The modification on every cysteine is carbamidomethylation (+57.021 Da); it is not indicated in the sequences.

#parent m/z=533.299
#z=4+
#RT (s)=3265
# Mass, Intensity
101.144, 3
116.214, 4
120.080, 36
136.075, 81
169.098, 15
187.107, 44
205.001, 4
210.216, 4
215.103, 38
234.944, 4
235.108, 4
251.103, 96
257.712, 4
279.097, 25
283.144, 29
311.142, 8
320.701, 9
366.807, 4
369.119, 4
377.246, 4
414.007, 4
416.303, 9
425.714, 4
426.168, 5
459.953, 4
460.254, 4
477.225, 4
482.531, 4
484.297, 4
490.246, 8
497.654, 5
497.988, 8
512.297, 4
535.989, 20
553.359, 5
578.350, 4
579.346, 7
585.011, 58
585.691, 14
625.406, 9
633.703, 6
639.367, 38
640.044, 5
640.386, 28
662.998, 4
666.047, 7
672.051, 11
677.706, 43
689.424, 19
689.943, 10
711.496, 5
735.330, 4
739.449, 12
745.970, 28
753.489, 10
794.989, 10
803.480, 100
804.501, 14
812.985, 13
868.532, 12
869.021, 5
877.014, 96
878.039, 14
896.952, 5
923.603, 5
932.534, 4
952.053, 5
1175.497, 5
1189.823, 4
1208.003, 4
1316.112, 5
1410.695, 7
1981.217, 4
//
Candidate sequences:
- VDYFDLQRLGGLLSHLRK | 99%
Mods: none | Calculated monoisotopic mass: 2129.1746 Da | Share of listed intensity explained: 74% | Protein match: E3 ubiquitin-protein ligase RNF123 (RNF123, Q5XPI4) | Species: Homo sapiens | Order not shown by the fragments: R8-L12, L16-K18
Interpreted peaks: [(416.303, "y3"), (553.359, "y4"), (640.386, "y5"), (320.701, "y5^2"), (377.246, "y6^2"), (625.406, "y11^2"), (689.424, "y12^2"), (459.953, "y12^3"), (745.970, "y13^2"), (497.654, "y13^3"), (803.480, "y14^2"), (535.989, "y14^3"), (877.014, "y15^2"), (585.011, "y15^3"), (639.367, "y16^3"), (677.706, "y17^3"), (215.103, "b2"), (735.330, "b6-H2O"), (187.107, "a2"), (251.103, "internal DY-CO"), (279.097, "internal DY"), (283.144, "internal YF-CO"), (311.142, "internal YF"), (426.168, "internal DYF"), (120.080, "immonium F"), (136.075, "immonium Y"), (497.988, "y13^3 isotope")]

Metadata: Source organism: Homo sapiens. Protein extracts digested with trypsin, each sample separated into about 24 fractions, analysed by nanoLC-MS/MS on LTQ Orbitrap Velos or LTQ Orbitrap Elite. Digestion of the proteins employed trypsin. Fragmented by HCD.